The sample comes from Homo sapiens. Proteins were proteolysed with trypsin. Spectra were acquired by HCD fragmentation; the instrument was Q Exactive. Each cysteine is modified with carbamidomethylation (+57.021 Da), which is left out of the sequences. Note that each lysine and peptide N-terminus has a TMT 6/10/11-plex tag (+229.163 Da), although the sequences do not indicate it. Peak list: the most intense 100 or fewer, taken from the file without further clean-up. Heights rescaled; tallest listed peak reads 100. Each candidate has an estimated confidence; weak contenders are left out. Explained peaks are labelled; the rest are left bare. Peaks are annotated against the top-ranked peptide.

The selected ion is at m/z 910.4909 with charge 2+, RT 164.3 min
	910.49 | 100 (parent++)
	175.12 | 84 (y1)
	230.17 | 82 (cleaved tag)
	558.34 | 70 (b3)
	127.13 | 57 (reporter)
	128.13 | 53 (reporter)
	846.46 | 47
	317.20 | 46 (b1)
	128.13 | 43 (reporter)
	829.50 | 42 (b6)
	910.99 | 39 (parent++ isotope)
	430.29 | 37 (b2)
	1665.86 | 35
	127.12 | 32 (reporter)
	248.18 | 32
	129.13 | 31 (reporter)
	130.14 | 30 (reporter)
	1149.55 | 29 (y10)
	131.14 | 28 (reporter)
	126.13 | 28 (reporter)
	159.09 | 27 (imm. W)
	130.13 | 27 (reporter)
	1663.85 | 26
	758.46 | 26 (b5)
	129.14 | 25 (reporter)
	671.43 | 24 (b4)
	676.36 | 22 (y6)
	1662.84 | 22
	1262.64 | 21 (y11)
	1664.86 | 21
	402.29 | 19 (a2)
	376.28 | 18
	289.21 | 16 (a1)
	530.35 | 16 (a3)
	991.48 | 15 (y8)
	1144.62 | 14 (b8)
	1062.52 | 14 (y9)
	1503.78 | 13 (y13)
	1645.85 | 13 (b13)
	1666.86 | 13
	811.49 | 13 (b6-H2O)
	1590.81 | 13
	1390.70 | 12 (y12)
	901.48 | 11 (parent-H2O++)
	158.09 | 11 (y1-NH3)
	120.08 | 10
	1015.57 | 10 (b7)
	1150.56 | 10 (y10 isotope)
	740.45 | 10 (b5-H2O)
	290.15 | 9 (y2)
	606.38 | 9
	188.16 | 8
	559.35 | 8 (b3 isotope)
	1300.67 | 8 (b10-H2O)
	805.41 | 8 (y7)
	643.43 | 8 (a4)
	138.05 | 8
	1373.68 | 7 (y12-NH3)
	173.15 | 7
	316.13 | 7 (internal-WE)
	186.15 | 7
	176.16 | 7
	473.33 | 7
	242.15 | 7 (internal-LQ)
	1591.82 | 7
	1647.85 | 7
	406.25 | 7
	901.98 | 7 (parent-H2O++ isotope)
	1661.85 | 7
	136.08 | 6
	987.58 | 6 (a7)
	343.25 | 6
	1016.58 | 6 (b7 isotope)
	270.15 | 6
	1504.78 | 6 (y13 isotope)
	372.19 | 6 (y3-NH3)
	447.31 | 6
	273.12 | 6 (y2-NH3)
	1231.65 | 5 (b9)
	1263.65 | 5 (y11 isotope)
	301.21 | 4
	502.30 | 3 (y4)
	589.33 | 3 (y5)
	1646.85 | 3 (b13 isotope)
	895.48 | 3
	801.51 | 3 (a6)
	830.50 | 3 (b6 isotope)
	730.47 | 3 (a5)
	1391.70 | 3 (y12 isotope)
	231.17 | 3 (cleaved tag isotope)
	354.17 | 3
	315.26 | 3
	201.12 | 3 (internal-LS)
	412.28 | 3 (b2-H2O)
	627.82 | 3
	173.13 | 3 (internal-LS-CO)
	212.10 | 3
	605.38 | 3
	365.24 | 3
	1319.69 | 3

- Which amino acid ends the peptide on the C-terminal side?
  Arginine, symbol R.

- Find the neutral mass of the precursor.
  1818.967 Da, obtained as 2 × (m/z − 1.00728).

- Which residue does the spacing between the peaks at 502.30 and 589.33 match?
  Gap of 87.03 observed, consistent with residue mass 87.03 for serine (S).

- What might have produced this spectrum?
  SLQLSAWESSIVDR
Confidence in the match: high